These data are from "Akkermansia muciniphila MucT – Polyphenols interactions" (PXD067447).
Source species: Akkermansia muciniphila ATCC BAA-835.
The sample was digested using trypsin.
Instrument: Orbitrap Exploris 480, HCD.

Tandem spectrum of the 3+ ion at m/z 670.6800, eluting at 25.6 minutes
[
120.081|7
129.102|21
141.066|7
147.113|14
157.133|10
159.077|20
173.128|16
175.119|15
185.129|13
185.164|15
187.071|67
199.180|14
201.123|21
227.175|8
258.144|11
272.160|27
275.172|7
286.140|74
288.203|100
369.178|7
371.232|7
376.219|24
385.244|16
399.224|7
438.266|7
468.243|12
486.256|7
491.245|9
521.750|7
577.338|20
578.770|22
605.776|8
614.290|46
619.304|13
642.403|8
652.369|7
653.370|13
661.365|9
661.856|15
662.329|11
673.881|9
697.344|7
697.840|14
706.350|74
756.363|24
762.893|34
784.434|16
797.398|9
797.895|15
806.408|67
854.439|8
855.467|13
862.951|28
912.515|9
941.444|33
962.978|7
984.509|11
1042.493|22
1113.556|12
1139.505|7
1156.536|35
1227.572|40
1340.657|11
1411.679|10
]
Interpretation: GEVISIALANTGQHQDTGAK
Probability correct: 99%
Competing matches: -
Formula: C84H140N26O31; Explained intensity: 72%; Bond coverage: 16 of 19; From protein: FeS assembly protein SufB (Amuc_0488, B2UNV6); Protein positions: 324-343; Species: Akkermansia muciniphila; Observed mass: 2009.018 Da; Order taken from the database: G1-E2, G12-Q13, G18-A19
Fragment annotation: y1-H2O 129.10; y1 147.11; internal IA-CO 157.13; a2 159.08; internal IA 185.13; b2 187.07; y2-NH3 201.12; a3 258.14; internal SIA 272.16; y3 275.17; b3 286.14; a4 371.23; y4 376.22; internal ISIA 385.24; b4 399.22; b5-H2O 468.24; b5 486.26; y5 491.25; y10++ 521.75; y11++ 578.77; y12-NH3++ 605.78; y12++ 614.29; y6 619.30; b7-H2O 652.37; y14-H2O++ 697.34; y14-NH3++ 697.84; y14++ 706.35; y7 756.36; y15++ 762.89; y16-H2O++ 797.40; y16-NH3++ 797.90; y16++ 806.41; y17-NH3++ 854.44; y17++ 862.95; y9 941.44; y10 1042.49; y11-NH3 1139.51; y11 1156.54; y12 1227.57; y13 1340.66